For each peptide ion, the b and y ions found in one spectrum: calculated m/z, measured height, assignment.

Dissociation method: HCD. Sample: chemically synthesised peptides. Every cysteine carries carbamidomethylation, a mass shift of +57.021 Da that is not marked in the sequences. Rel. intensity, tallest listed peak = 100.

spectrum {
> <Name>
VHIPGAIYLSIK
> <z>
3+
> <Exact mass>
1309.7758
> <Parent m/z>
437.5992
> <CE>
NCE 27
#m/z	Relative	Annotation
147.11	10	y1
237.13	16	b2
260.20	8	y2
288.17	3	b6²⁺
312.19	10	y5²⁺
344.71	1	b7²⁺
347.23	31	y3
350.22	50	b3
368.73	4	y6²⁺
460.31	43	y4
481.29	1	y9²⁺
504.29	16	b5
575.33	88	b6
623.38	100	y5
688.41	24	b7
736.46	11	y6
851.48	4	b8
864.52	1	y8
}

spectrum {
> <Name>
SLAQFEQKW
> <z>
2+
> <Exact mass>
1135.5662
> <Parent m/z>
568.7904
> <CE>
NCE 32
#m/z	Relative	Annotation
201.12	100	b2
205.10	19	y1
272.16	20	b3
333.19	40	y2
369.18	5	y5²⁺
400.22	8	b4
461.25	19	y3
468.73	2	y7²⁺
547.29	4	b5
590.29	14	y4
676.33	2	b6
737.36	48	y5
804.39	1	b7
865.42	14	y6
932.48	1	b8
936.46	55	y7
}

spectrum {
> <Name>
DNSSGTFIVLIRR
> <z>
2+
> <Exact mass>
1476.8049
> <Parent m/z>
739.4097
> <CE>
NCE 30
#m/z	Relative	Annotation
175.12	15	y1
230.08	7	b2
317.11	2	b3
331.22	2	y2
444.30	1	y3
458.81	1	y7²⁺
509.33	1	y8²⁺
537.84	2	y9²⁺
557.39	2	y4
581.36	4	y10²⁺
624.87	5	y11²⁺
656.46	3	y5
681.90	100	y12²⁺
769.54	2	y6
916.61	2	y7
1074.68	2	y9
1303.70	6	b12
}

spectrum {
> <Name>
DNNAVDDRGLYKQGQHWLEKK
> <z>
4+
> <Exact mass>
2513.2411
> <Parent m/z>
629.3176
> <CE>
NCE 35
#m/z	Relative	Annotation
147.11	64	y1
230.08	55	b2
275.21	40	y2
344.12	16	b3
352.21	2	y5²⁺
404.25	9	y3
415.16	8	b4
420.74	6	y6²⁺
513.28	5	y8²⁺
517.33	10	y4
577.31	10	y9²⁺
591.00	10	y14³⁺
629.34	100	y15³⁺
641.36	6	y10²⁺
667.68	38	y16³⁺
700.70	36	y17³⁺
703.41	12	y5
762.40	20	y19³⁺
807.94	5	y13²⁺
840.47	7	y6
1025.55	7	y8
}

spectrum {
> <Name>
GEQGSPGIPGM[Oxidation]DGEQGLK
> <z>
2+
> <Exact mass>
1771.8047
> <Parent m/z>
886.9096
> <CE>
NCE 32
#m/z	Relative	Annotation
147.11	3	y1
187.07	12	b2
315.13	7	b3
317.22	4	y3
372.15	4	b4
445.28	5	y4
459.18	9	b5
524.24	15	y10²⁺
574.32	1	y5
580.78	2	y11²⁺
613.26	3	b7
631.34	15	y6
657.82	17	y13²⁺
726.34	14	b8
746.37	4	y7
893.40	2	y8
950.42	4	y9
1047.48	100	y10
1160.56	3	y11
1217.58	4	y12
1314.64	28	y13
1401.67	1	y14
1458.69	3	y15
}

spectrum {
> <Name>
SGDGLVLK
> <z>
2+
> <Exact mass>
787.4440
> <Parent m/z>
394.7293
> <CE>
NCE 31
#m/z	Relative	Annotation
145.06	83	b2
147.11	82	y1
260.09	14	b3
260.20	100	y2
317.11	5	b4
359.27	32	y3
430.19	6	b5
472.35	6	y4
529.37	46	y5
644.40	42	y6
701.42	51	y7
}

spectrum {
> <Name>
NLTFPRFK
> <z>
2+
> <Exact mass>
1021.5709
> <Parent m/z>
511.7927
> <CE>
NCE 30
#m/z	Relative	Annotation
147.11	1	y1
228.13	25	b2
274.17	1	y4²⁺
329.18	7	b3
347.71	3	y5²⁺
398.23	5	y6²⁺
450.28	2	y3
454.77	7	y7²⁺
547.34	38	y4
694.40	37	y5
729.40	1	b6
795.45	100	y6
908.54	2	y7
}

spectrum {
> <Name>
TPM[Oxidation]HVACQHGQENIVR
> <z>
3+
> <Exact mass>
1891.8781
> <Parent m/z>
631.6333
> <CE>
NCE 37
#m/z	Relative	Annotation
175.12	31	y1
199.11	9	b2
274.19	6	y2
387.27	5	y3
476.75	20	y8²⁺
483.20	6	b4
501.31	17	y4
582.27	4	b5
620.80	14	y10²⁺
630.36	18	y5
653.31	4	b6
656.31	32	y11²⁺
705.85	41	y12²⁺
753.81	4	b13²⁺
758.42	19	y6
774.38	31	y13²⁺
813.34	3	b7
815.44	100	y7
847.90	5	y14²⁺
941.40	3	b8
952.50	31	y8
1080.55	9	y9
1240.59	8	y10
1311.62	23	y11
1410.69	4	y12
}

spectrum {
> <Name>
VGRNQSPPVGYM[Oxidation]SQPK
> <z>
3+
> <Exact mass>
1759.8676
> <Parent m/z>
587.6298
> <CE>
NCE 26
#m/z	Relative	Annotation
244.17	8	y2
321.67	8	b6²⁺
370.20	34	b7²⁺
385.18	3	y6²⁺
413.69	4	y7²⁺
418.72	27	b8²⁺
459.26	8	y4
468.26	20	b9²⁺
496.77	7	b10²⁺
511.75	7	y9²⁺
555.30	6	b5
560.28	100	y10²⁺
578.30	5	b11²⁺
603.79	3	y11²⁺
606.29	9	y5
642.33	67	b6
759.36	2	b14²⁺
769.35	9	y6
826.38	55	y7
831.41	3	y15²⁺
925.44	16	y8
935.51	6	b9
992.53	3	b10
1022.50	42	y9
1119.55	9	y10
}

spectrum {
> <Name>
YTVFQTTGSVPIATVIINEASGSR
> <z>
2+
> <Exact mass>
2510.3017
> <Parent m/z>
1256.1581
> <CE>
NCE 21
#m/z	Relative	Annotation
319.17	2	y3
406.20	5	y4
477.24	5	y5
606.28	2	y6
639.31	5	b5
720.33	14	y7
740.36	5	b6
833.41	9	y8
841.41	2	b7
898.43	5	b8
946.50	12	y9
985.46	5	b9
1001.03	5	y20²⁺
1045.56	5	y10
1074.57	7	y21²⁺
1084.53	23	b10
1146.61	7	y11
1217.65	9	y12
1294.67	2	b12
1427.79	100	y14
1526.85	9	y15
1613.89	5	y16
1670.91	9	y17
1771.95	5	y18
1873.00	5	y19
}

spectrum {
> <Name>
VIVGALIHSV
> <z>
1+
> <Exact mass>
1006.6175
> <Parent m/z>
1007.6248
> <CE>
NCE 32
#m/z	Relative	Annotation
205.12	2	y2
213.16	11	b2
312.23	5	b3
342.18	100	y3
369.25	8	b4
440.29	72	b5
455.26	24	y4
553.37	76	b6
568.35	11	y5
639.38	4	y6
666.45	22	b7
696.40	12	y7
795.47	11	y8
803.51	38	b8
890.55	21	b9
908.56	6	y9
}

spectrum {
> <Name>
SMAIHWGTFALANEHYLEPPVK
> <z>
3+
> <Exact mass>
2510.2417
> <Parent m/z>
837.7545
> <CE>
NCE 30
#m/z	Relative	Annotation
147.11	22	y1
219.08	15	b2
290.12	35	b3
343.23	6	y3
403.20	4	b4
440.29	100	y4
491.77	13	y8²⁺
540.26	29	b5
551.76	4	b10²⁺
613.31	4	y10²⁺
682.41	12	y6
726.34	22	b6
740.89	5	y13²⁺
814.43	6	y14²⁺
833.89	14	b15²⁺
845.48	17	y7
884.41	5	b8
893.46	27	y16²⁺
915.43	14	b16²⁺
971.97	5	b17²⁺
982.54	13	y8
986.50	45	y17²⁺
1031.48	4	b9
1036.49	40	b18²⁺
1055.03	32	y18²⁺
1085.01	5	b19²⁺
1102.51	16	b10
1111.58	11	y9
1225.62	13	y10
1296.66	12	y11
1529.72	4	b14
}

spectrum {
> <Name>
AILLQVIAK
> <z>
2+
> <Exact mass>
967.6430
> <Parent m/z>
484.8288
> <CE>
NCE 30
#m/z	Relative	Annotation
147.11	5	y1
185.13	43	b2
218.15	8	y2
298.21	15	b3
331.23	12	y3
336.23	2	y6²⁺
392.77	4	y7²⁺
411.30	1	b4
430.30	10	y4
558.36	32	y5
638.42	4	b6
671.45	51	y6
784.53	100	y7
}